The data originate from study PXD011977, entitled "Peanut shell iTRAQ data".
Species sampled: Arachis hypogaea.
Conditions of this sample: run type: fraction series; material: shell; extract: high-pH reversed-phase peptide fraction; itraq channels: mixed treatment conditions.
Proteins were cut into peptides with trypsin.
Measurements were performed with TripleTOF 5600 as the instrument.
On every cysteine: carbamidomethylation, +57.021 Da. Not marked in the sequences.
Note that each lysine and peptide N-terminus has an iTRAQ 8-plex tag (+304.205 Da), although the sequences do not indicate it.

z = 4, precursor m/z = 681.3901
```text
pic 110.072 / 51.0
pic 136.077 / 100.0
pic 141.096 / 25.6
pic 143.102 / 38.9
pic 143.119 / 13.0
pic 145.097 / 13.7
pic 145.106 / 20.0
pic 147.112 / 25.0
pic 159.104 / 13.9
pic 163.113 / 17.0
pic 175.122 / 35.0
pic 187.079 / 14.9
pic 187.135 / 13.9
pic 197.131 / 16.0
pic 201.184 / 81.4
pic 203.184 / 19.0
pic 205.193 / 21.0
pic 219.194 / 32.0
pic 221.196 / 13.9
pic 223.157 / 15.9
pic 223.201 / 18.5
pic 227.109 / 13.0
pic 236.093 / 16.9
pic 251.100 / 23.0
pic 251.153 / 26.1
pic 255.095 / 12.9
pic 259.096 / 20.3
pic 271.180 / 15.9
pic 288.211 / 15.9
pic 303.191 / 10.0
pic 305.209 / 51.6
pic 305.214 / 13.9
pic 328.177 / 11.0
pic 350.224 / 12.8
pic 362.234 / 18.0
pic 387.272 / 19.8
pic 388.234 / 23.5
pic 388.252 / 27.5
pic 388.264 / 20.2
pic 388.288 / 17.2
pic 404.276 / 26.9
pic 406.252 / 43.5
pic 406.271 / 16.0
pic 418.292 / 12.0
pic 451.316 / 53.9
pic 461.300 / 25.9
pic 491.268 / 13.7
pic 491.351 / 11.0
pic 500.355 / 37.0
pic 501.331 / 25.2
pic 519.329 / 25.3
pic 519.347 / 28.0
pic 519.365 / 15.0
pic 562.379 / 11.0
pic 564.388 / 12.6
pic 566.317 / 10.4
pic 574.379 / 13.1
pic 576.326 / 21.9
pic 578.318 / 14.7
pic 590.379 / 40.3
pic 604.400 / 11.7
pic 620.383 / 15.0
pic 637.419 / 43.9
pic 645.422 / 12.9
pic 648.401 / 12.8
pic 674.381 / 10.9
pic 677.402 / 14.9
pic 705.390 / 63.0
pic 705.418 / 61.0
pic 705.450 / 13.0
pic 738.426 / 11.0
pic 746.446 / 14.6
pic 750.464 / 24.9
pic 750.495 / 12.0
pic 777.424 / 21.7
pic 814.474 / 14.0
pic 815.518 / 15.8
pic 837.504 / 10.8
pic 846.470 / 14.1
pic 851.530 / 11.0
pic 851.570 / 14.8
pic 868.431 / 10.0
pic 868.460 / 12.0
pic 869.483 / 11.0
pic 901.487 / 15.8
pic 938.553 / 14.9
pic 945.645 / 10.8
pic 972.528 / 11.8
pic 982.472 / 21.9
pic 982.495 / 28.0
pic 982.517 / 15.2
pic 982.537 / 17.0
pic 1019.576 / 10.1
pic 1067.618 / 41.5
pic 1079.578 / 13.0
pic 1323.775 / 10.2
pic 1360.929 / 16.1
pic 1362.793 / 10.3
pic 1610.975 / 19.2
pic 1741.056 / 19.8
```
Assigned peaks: 175.122: y1 +R, 387.272: y3 +VL, 500.355: y4 +L, 637.419: y5 +H, 750.495: y6 +L, 851.530: y7 +T, 1067.618: y9 +ES, 750.464: y10++ +K, 1741.056: y12 +IQ, 406.252: b1 +T, 519.347: b2 +L, 590.379: b3 +A, 705.418: b4 +D, 868.460: b5 +Y, 982.517: b6 +N, 271.180: y2-NH3, 620.383: y5-NH3, 1610.975: y11-NH3, 501.331: b2-H2O, 491.351: a2, 562.379: a3, 110.072: imm. H, 136.077: imm. Y, 305.214: cleaved tag
Peptide: TLADYNIQKESTLHLVLR
Match probability: 99%
Alternatives: n/a
Modifications: only the fixed ones; Calculated monoisotopic mass: 2721.5639 Da; Mass error: -12.0 ppm; Stretches of unproven order: I7-Q8, E10-S11, V16-L17